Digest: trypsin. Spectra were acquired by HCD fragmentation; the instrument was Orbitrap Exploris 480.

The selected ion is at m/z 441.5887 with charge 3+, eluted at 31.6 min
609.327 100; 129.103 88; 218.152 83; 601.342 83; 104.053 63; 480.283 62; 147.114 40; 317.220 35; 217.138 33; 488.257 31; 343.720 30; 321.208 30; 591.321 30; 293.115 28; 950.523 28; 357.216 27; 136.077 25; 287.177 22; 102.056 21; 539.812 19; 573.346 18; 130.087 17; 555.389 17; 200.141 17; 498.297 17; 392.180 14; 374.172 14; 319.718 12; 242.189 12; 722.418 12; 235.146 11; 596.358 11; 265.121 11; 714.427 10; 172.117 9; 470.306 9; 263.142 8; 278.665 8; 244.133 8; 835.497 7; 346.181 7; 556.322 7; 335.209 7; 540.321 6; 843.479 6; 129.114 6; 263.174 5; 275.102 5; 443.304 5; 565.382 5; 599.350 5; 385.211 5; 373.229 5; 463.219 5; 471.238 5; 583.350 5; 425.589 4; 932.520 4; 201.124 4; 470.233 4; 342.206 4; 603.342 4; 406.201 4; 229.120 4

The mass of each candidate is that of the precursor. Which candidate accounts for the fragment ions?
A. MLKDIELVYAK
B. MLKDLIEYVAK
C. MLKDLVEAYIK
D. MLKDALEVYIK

Answer: B, MLKDLIEYVAK.

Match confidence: 99%
Interpreted peaks: y5 (609.327), y1-H2O (129.103), y2 (218.152), b5 (601.342), imm. M (104.053), y4 (480.283), y1 (147.114), y3 (317.220), a2 (217.138), b4 (488.257), y5-H2O (591.321), internal-EY (293.115), y8 (950.523), internal-LKD (357.216), imm. Y (136.077), imm. E (102.056), y9++ (539.812), a5 (573.346), y1-NH3 (130.087), y2-H2O (200.141), internal-LK (242.189), y6 (722.418), internal-YV-CO (235.146), y10++ (596.358), internal-EY-CO (265.121), b6 (714.427), internal-YV (263.142), internal-KD (244.133), y7 (835.497), b7 (843.479), internal-EY-H2O (275.102), b3 (373.229), internal-EYVA (463.219), y8-H2O (932.520), y2-NH3 (201.124), internal-DLI (342.206), internal-IEY (406.201), internal-DL (229.120)